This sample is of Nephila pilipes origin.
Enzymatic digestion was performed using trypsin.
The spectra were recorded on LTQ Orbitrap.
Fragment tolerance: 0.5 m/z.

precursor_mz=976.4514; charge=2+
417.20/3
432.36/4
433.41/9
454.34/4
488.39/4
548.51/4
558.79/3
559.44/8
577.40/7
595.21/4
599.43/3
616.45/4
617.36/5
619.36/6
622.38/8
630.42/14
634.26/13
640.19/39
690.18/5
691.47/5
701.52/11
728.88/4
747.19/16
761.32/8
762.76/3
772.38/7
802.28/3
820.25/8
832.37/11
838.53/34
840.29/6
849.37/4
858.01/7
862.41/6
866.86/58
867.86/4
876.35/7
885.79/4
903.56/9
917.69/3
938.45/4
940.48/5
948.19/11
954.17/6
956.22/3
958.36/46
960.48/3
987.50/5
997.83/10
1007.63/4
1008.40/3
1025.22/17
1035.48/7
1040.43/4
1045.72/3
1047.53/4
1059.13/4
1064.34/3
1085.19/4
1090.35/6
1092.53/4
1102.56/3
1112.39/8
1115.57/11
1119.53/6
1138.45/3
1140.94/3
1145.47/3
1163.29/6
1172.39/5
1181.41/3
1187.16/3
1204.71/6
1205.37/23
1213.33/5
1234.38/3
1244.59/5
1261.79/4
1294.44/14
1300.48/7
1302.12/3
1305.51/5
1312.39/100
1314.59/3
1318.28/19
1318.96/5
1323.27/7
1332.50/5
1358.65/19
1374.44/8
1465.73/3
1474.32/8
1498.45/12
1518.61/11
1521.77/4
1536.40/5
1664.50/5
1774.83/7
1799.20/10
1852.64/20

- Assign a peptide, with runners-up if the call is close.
  YSNIGVIDYSTVGETNGY
Confidence: secure

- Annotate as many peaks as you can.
  b6 at 634.26, y6 at 640.19, b7 at 747.19, y8 at 840.29, b9 at 1025.22, y10 at 1090.35, b10 at 1112.39, y11-H2O at 1187.16, y11 at 1205.37, b11 at 1213.33, b12-H2O at 1294.44, y12-H2O at 1300.48, b12 at 1312.39, y12 at 1318.28, y14 at 1474.32, b14 at 1498.45

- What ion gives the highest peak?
  m/z 1312.39 is labelled b12, which refers to the first 12 residues (YSNIGVIDYSTV), charge 1+.

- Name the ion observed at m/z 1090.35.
  m/z 1090.35: y10, the last 10 residues (YSTVGETNGY), charge 1+.

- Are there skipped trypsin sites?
  No missed sites.

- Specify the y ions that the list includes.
  y6, y8, y10, y11, y12 and y14.